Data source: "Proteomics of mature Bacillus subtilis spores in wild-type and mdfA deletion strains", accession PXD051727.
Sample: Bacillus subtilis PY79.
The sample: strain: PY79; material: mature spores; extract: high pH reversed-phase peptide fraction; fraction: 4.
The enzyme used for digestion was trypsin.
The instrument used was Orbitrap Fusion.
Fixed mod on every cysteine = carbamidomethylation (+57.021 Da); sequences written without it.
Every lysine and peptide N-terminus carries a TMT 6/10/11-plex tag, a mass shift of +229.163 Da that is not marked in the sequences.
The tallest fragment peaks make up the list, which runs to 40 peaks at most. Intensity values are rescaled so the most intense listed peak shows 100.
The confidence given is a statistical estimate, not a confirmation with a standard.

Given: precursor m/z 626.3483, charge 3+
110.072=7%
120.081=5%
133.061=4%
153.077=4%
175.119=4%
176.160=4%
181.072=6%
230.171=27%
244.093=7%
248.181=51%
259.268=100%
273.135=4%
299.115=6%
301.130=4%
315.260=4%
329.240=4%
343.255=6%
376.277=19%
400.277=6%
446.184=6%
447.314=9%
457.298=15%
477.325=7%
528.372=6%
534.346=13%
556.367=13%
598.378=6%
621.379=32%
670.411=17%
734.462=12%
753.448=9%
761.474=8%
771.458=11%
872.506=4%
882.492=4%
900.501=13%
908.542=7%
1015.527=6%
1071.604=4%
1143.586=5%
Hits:
  INVNTEN(deam)QISSAK | 0.95
Molecular formula: C74[13C]8H139N19[15N]2O28
Theoretical neutral mass: 1876.0308 Da
Precursor error: -4.1 ppm
Bond coverage: 12 of 12
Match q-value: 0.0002
From protein: Probable fructose-bisphosphate aldolase (fbaA, P13243)
Order taken from the database: none
Identified fragments: y(1) (376.277), y(2) (447.314), y(3) (534.346), y(4) (621.379), y(5) (734.462), b(1) (343.255), b(2) (457.298), b(3) (556.367), b(4) (670.411), b(5) (771.458), b(6) (900.501), b(7) (1015.527), b(8) (1143.586), b(5)-H2O (753.448), b(6)-H2O (882.492), a(1) (315.260), a(3) (528.372), a(6) (872.506), N(deam)Q internal (244.093), cleaved tag (230.171)